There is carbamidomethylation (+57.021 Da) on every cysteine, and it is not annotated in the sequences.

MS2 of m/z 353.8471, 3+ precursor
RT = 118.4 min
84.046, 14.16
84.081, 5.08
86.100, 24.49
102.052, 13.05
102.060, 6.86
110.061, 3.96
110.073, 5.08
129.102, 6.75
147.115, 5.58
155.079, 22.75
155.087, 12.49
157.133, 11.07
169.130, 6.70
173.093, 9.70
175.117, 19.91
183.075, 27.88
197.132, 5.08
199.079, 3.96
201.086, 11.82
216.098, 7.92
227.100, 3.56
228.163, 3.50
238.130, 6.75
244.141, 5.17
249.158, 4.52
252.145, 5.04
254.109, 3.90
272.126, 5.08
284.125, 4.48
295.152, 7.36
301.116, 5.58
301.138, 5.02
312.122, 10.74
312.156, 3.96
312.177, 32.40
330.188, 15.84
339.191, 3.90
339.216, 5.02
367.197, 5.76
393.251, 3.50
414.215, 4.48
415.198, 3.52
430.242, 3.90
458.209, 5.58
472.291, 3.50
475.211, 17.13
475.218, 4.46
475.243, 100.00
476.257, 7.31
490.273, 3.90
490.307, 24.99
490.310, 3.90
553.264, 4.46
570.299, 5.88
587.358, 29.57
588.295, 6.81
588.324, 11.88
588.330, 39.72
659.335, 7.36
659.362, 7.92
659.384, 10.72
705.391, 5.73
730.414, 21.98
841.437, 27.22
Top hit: EAEAAIYHR, very strong
Elemental formula: C46H70N14O15; Calculated monoisotopic mass: 1058.5145 Da; Mass error: +4.7 ppm; Share of listed intensity explained: 51%; Cleavages seen: 7 of 8; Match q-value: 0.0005; Protein's organism: Xenopus laevis; Observed mass: 1058.519 Da; Order not fixed by the main ion series: E1-A2
Peak identities: 475.243 [y3+], 312.177 [y2+], 183.075 [b2-H2O+], 841.437 [y7-H2O+], 730.414 [y6+], 175.117 [y1+], 330.188 [y5++], 84.046 [immonium E-H2O], 102.052 [a1+], 588.324 [y4+], 201.086 [b2+], 312.122 [b3-H2O+], 173.093 [a2+], 659.362 [y5+], 295.152 [y2-NH3+], 238.130 [y3++], 458.209 [y3-NH3+], 244.141 [y6+++], 272.126 [internal AEA], 110.073 [immonium H], 414.215 [internal IYH], 254.109 [internal AEA-H2O]

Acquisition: The sample was taken from Xenopus laevis. Cleaved with trypsin.